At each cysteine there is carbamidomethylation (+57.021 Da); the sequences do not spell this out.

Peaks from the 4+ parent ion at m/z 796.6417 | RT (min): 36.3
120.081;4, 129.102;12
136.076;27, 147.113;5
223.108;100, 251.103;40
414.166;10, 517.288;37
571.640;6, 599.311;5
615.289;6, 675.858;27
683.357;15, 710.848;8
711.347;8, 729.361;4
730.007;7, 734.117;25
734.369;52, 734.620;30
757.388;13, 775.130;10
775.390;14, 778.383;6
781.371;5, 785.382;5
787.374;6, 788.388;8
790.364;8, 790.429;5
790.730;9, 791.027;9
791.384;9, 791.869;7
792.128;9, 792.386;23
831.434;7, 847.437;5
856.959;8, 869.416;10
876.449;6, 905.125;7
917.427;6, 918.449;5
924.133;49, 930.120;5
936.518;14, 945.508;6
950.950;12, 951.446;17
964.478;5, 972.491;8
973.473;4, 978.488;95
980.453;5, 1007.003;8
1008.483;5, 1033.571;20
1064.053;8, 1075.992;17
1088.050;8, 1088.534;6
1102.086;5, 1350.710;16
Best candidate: SYYGSSYHIINADAKYPGYPPEHIIAEK
Chance of being right: 90%
Matched intensity: 69%
Order not fixed by the main ion series: S1-Y2, S5-I10, N11-D13, A14-K15, P17-Y19, P21-E27
Assigned peaks:
* 223.108 = a2
* 978.488 = y26+++
* 734.369 = y26++++ isotope
* 924.133 = y25+++
* 251.103 = b2
* 517.288 = y9++
* 734.620 = y26++++ 2nd isotope
* 136.076 = imm. Y
* 675.858 = y12++
* 734.117 = y26++++
* 792.386 = precursor-NH3++++
* 1033.571 = y9
* 1075.992 = b19++
* 1350.710 = y12
* 936.518 = y8
* 757.388 = y13++
* 129.102 = y1-H2O
* 414.166 = b3
* 1007.003 = y18++
* 856.959 = y15++
* 905.125 = y24+++
* 571.640 = y15+++
* 917.427 = b16++
* 147.113 = y1

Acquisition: Fragmentation = HCD. The sample consists of synthetic peptides.